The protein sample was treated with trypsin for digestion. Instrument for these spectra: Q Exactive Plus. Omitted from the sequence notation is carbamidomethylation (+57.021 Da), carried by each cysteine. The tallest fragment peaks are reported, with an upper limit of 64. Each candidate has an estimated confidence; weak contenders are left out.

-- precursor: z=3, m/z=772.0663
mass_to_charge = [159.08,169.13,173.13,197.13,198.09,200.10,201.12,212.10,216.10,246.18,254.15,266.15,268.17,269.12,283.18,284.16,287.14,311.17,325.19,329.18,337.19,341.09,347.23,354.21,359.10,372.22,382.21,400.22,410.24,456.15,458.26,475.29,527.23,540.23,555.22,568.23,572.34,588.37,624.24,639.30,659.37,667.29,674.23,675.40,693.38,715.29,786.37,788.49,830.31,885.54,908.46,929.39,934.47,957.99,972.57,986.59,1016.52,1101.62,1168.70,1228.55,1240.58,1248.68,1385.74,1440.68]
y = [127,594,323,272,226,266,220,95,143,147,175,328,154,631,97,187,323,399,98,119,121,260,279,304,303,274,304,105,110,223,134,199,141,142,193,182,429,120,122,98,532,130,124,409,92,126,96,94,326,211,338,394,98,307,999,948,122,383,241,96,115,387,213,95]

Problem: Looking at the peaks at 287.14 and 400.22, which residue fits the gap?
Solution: A residue mass of 113.08, that of leucine or isoleucine (L/I), matches the observed gap of 113.08.

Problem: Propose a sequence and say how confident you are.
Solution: AGASIVGVNCHFDPTISLQTVK
Chance of being right: 0.99

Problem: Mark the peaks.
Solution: y9 = 986.59; b4-H2O = 269.12; y6 = 675.40; internal-SLQ-H2O = 311.17; y11 = 1248.68; y10 = 1101.62; y16(2+) = 908.46; b4 = 287.14; y17(2+) = 957.99; b5-H2O = 382.21; y3 = 347.23; a5 = 372.22; b3 = 200.10; internal-GAS-H2O = 198.09; y12 = 1385.74; y4 = 475.29; y2 = 246.18; internal-GAS = 216.10; y4-NH3 = 458.26; y5 = 588.37; internal-SLQ = 329.18; b5 = 400.22; y7 = 788.49; y12(2+) = 693.38
Likely co-fragmented peptide: CSQPVSILSPNTLK, 2+, precursor 772.41. Ions: y5 = 572.34; y6 = 659.37; y8 = 885.54; y9 = 972.57; y11 = 1168.70